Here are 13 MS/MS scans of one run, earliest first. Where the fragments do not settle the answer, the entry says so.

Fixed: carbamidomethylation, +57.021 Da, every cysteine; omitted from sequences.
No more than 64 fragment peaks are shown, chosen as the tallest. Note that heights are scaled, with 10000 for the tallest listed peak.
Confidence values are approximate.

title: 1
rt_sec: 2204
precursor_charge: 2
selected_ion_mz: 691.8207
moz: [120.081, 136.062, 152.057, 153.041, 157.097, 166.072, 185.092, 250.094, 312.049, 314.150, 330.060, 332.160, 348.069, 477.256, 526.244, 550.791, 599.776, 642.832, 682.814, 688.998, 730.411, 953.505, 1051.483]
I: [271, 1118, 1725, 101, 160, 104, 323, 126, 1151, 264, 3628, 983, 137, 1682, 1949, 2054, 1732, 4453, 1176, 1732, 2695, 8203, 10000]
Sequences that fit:
1. SPFPGS(ph)PEQTKK (confidence 90%)
Mods: phosphorylation on S6
Chemical formula: C58H92N15O22P
Order not shown by the fragments: S1-P2, P4-S6, P7-K12
Annotation: 120.081 immonium F; 157.097 a_2; 185.092 b_2; 314.150 b_3-H2O; 332.160 b_3; 477.256 y_9-H3PO4²⁺; 526.244 y_9²⁺; 550.791 y_10-H3PO4²⁺; 599.776 y_10²⁺; 642.832 precursor-H3PO4²⁺; 682.814 precursor-H2O²⁺; 730.411 y_6; 953.505 y_9-H3PO4; 1051.483 y_9

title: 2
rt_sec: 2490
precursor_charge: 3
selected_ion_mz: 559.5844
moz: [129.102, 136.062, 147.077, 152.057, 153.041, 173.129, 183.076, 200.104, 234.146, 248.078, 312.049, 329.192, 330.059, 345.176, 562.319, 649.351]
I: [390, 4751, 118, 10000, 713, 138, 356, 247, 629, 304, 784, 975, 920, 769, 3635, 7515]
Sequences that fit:
1. AQSTDS(ph)LGTSSSLQSK (confidence 45%)
2. AQS(ph)TDSLGTSSSLQSK (confidence 25%)
3. AQST(ph)DSLGTSSSLQSK (confidence 10%)
These differ only in where the modification sits.
Annotation for the leading candidate: 129.102 y_1-H2O; 183.076 b_2-NH3; 200.104 b_2; 234.146 y_2; 345.176 y_3-NH3; 562.319 y_5; 649.351 y_6

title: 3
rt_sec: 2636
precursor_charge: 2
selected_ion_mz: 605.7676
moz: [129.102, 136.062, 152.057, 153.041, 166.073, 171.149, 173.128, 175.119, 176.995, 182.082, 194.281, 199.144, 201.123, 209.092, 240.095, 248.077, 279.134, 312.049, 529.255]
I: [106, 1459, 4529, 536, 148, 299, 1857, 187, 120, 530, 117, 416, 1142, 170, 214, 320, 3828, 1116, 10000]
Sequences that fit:
1. SIVNTS(ph)PPCR (confidence 65%)
2. SIVNT(ph)SPPCR (confidence 15%)
These differ only in where the modification sits.
Annotation for the leading candidate: 173.128 a_2; 175.119 y_1; 201.123 b_2; 529.255 y_4

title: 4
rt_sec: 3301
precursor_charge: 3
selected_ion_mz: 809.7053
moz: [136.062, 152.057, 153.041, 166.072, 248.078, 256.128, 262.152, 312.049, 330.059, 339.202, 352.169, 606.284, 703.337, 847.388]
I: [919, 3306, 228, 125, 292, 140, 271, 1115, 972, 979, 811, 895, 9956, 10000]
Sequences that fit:
1. SAPLQSLTTS(ph)PTTSQGSPGTGESR (confidence 30%)
2. SAPLQS(ph)LTTSPTTSQGSPGTGESR (confidence 5%)
3. SAPLQSLTTSPTTS(ph)QGSPGTGESR (confidence 5%)
These differ only in where the modification sits.
Annotation for the leading candidate: 256.128 b_3; 262.152 y_2; 339.202 internal PLQ; 352.169 y_7²⁺; 606.284 y_6; 703.337 y_7; 847.388 y_9

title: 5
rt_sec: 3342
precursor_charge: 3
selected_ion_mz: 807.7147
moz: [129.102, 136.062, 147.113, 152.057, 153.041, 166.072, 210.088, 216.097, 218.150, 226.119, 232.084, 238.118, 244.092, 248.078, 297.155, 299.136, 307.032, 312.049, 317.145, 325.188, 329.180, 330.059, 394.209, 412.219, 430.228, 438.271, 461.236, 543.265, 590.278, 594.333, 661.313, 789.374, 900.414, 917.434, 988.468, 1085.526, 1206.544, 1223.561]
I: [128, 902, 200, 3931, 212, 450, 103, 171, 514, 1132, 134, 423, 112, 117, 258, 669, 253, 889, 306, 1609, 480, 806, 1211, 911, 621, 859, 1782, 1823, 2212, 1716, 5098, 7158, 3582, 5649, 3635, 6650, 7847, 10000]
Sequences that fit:
1. LGSTAPQVLNTSS(ph)PAQQAENEAK (confidence 40%)
2. LGSTAPQVLNTS(ph)SPAQQAENEAK (confidence 25%)
3. LGSTAPQVLNT(ph)SSPAQQAENEAK (confidence 20%)
These differ only in where the modification sits.
Annotation for the leading candidate: 129.102 y_1-H2O; 147.113 y_1; 216.097 internal NT; 218.150 y_2; 226.119 internal PQ; 244.092 internal EN; 297.155 internal APQ; 317.145 internal GSTA; 325.188 internal PQV; 329.180 y_3-H2O; 412.219 b_5-H2O; 430.228 b_5; 438.271 internal PQVL; 461.236 y_4; 543.265 y_10²⁺; 590.278 y_5; 661.313 y_6; 789.374 y_7; 900.414 y_8-NH3; 917.434 y_8; 988.468 y_9; 1085.526 y_10

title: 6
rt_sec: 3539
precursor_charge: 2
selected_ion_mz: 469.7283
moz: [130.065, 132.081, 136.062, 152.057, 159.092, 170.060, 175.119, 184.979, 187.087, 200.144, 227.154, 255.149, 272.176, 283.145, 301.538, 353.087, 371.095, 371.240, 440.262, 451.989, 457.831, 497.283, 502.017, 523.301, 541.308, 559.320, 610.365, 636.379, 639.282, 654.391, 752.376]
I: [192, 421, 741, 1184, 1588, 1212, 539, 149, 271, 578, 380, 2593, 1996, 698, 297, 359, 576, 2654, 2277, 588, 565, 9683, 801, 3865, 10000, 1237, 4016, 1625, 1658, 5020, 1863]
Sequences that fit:
1. WLTS(ph)PVR (confidence 95%)
Mods: phosphorylation on S4
Chemical formula: C40H64N11O13P
Order not shown by the fragments: T3-S4, P5-V6
Annotation: 159.092 immonium W; 175.119 y_1; 272.176 a_2; 371.240 y_3; 440.262 y_4-H3PO4; 541.308 y_5-H3PO4; 639.282 y_5; 654.391 y_6-H3PO4; 752.376 y_6

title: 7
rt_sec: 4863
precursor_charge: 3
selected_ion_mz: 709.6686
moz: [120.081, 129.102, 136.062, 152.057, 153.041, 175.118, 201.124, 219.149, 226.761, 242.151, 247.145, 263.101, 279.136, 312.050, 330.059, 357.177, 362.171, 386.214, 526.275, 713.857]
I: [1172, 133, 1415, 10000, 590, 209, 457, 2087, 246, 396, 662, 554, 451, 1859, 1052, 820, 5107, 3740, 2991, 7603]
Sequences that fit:
1. VFDLQFSTDSIHLAS(ph)PNR (confidence 90%)
Mods: phosphorylation on S15
Chemical formula: C91H140N25O32P
Order not shown by the fragments: V1-F2, L4-S15, P16-N17
Annotation: 120.081 immonium F; 175.118 y_1; 201.124 internal SI; 219.149 a_2; 242.151 internal LQ; 247.145 b_2; 263.101 internal FD; 357.177 internal DLQ; 362.171 b_3; 386.214 y_3; 526.275 y_5-H3PO4; 713.857 y_13-H3PO4²⁺

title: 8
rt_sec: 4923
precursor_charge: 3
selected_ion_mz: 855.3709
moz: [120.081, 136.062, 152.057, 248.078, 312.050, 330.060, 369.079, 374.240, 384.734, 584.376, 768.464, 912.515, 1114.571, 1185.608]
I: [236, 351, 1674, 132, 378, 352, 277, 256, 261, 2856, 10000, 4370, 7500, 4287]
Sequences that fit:
1. NSS(ph)PSIS(ph)PNTSFASDGSPSPLGGIK (confidence 45%)
2. NS(ph)SPSIS(ph)PNTSFASDGSPSPLGGIK (confidence 15%)
3. NSS(ph)PS(ph)ISPNTSFASDGSPSPLGGIK (confidence 10%)
4. NSS(ph)PSISPNT(ph)SFASDGSPSPLGGIK (confidence 5%)
These differ only in where the modification sits.
Annotation for the leading candidate: 120.081 immonium F; 369.079 b_3; 374.240 y_4; 384.734 y_8²⁺; 584.376 y_6; 768.464 y_8; 912.515 y_10; 1114.571 y_12; 1185.608 y_13

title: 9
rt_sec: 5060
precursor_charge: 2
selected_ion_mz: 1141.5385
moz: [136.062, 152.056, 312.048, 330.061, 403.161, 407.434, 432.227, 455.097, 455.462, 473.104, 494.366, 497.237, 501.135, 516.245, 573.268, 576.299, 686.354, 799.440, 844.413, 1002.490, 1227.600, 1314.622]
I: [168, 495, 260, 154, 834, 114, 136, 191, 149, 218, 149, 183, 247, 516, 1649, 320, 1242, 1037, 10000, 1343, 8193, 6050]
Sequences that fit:
1. S(ph)FADIGILASPQSAPGNLDNSK (confidence 90%)
Mods: phosphorylation on S1
Chemical formula: C95H153N26O37P
Order not shown by the fragments: S1-D4, I5-A9, P11-Q12, S13-A14, P15-N17, L18-K22
Annotation: 403.161 b_4-H3PO4; 497.237 internal PGNLD; 501.135 b_4; 516.245 b_5-H3PO4; 573.268 b_6-H3PO4; 576.299 y_5; 686.354 b_7-H3PO4; 799.440 b_8-H3PO4; 844.413 y_8; 1002.490 y_10; 1227.600 y_12; 1314.622 y_13

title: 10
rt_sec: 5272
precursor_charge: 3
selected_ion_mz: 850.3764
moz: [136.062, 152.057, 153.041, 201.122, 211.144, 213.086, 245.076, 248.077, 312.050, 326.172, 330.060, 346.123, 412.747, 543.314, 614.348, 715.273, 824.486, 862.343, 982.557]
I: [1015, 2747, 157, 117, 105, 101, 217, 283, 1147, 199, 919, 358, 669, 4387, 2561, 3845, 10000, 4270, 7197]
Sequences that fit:
1. AGS(ph)EECVFYTDEVASPLAPDLAK (confidence 85%)
Mods: phosphorylation on S3
Chemical formula: C108H166N25O42PS
Order not shown by the fragments: A1-V13, A14-S15, P16-L17, P19-K23
Annotation: 201.122 y_2-NH3; 211.144 internal PL; 213.086 internal PD; 245.076 internal DE; 326.172 internal PDL; 346.123 internal TDE; 412.747 y_8²⁺; 543.314 y_5; 614.348 y_6; 715.273 b_7-H3PO4; 824.486 y_8; 862.343 b_8-H3PO4; 982.557 y_10

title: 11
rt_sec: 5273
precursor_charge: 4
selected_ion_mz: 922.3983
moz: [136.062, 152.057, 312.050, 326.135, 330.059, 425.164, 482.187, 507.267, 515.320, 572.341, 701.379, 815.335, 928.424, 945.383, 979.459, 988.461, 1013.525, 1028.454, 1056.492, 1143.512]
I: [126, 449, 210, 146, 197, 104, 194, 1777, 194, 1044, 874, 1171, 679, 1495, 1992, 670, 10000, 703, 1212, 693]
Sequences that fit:
1. EVDPSTGELQSLQMPES(ph)EGPSS(ph)LDPSQEGPTGLK (confidence 20%)
2. EVDPSTGELQSLQMPESEGPS(ph)S(ph)LDPSQEGPTGLK (confidence 15%)
3. EVDPSTGELQSLQMPES(ph)EGPS(ph)SLDPSQEGPTGLK (confidence 15%)
These differ only in where the modification sits.
Annotation for the leading candidate: 326.135 b_3-H2O; 507.267 y_10²⁺; 515.320 y_5; 572.341 y_6; 701.379 y_7; 815.335 b_8; 928.424 b_9; 1013.525 y_10; 1056.492 b_10; 1143.512 b_11

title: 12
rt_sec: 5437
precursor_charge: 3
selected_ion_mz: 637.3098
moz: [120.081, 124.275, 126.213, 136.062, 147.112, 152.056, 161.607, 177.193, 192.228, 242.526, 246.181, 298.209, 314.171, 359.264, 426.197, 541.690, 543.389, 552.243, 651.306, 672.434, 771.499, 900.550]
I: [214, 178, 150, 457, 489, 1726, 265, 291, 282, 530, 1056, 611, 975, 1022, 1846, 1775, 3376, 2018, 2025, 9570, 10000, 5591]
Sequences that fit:
1. GSS(ph)QLDVNEEVEALIVK (confidence 45%)
2. GS(ph)SQLDVNEEVEALIVK (confidence 40%)
These differ only in where the modification sits.
Annotation for the leading candidate: 147.112 y_1; 246.181 y_2; 314.171 internal EAL; 359.264 y_3; 543.389 y_5; 672.434 y_6; 771.499 y_7; 900.550 y_8

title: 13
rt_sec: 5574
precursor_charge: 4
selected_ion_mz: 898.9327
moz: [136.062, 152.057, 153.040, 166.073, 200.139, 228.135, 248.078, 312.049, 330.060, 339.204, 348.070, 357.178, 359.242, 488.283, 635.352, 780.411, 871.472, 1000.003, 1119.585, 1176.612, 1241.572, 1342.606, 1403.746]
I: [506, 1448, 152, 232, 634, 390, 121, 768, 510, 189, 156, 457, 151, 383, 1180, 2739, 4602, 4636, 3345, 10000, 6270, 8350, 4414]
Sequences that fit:
1. VS(ph)PPAS(ph)PTLDVELGAGEAPLQGAVGPELPLGGSHGR (confidence 50%)
2. VSPPAS(ph)PT(ph)LDVELGAGEAPLQGAVGPELPLGGSHGR (confidence 5%)
3. VS(ph)PPASPT(ph)LDVELGAGEAPLQGAVGPELPLGGSHGR (confidence 5%)
These differ only in where the modification sits.
Annotation for the leading candidate: 228.135 internal GAV; 339.204 internal PLQ; 780.411 y_8; 871.472 y_18²⁺; 1000.003 y_21²⁺; 1119.585 y_11; 1176.612 y_12; 1403.746 y_15

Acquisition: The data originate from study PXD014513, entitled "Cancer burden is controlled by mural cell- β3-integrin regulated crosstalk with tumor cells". The analysed material came from Mus musculus. Lysis in 8 M urea, dilution to 2 M with HEPES, trypsin digestion, Oasis-HLB desalting, TiO2 phosphopeptide enrichment; LC-MS/MS on Q Exactive Plus. Recorded for this sample: extract: TiO2 phosphopeptide enrichment. The sample was digested using trypsin. The measurements were made on Q Exactive Plus.